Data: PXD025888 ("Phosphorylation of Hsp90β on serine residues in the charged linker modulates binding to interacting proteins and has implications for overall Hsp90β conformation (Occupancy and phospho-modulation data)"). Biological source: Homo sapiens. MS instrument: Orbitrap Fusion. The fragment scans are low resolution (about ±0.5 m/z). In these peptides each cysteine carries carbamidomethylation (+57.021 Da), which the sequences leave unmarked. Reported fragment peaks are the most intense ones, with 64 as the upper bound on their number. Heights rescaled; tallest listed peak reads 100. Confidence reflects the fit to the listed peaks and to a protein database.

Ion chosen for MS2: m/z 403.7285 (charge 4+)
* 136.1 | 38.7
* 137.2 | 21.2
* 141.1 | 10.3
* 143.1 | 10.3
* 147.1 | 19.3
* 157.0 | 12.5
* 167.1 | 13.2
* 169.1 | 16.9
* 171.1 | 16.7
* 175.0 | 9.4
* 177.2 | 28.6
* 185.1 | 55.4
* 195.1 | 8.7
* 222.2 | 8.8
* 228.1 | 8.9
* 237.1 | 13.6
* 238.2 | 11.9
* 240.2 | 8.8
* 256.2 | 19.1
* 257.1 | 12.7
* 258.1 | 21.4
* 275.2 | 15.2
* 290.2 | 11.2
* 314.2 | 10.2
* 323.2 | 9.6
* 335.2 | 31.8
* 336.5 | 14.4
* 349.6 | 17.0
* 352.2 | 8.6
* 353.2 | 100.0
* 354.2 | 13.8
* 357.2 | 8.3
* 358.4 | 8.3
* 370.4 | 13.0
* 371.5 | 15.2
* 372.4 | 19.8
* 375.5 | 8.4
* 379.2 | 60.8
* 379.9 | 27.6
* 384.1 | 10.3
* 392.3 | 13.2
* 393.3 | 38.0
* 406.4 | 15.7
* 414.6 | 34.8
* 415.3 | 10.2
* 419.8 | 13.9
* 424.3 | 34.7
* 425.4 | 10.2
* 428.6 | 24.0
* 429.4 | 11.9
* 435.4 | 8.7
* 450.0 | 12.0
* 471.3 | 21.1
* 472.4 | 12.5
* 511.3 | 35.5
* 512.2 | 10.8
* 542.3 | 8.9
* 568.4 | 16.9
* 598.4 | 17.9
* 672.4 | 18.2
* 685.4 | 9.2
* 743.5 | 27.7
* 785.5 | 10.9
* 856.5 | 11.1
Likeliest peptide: R[+10.0083]K[+8.0142]PASGGLAASSSAPAR[+10.0083], secure
Modified residues: a heavy SILAC label on R1, a heavy SILAC label on K2 and a heavy SILAC label on R17 | Elemental formula: C47[13C]18H114N14[15N]10O22 | Calculated monoisotopic mass: 1610.8847 Da | Error: +0.1 ppm | Intensity explained: 45% | Measured neutral mass: 1610.885 Da | Residues the ladder does not order: R1-A4, S5-G7
Marked peaks:
m/z 185.1: y1
m/z 256.2: y2
m/z 335.2: y3-H2O
m/z 353.2: y3
m/z 354.2: y3 iso1
m/z 379.2: y8^2
m/z 393.3: b8^2
m/z 414.6: y9^2
m/z 424.3: y4
m/z 425.4: y4 iso1
m/z 471.3: b4
m/z 511.3: y5
m/z 512.2: y5 iso1
m/z 598.4: y6
m/z 672.4: b7
m/z 685.4: y7
m/z 785.5: b8
m/z 856.5: b9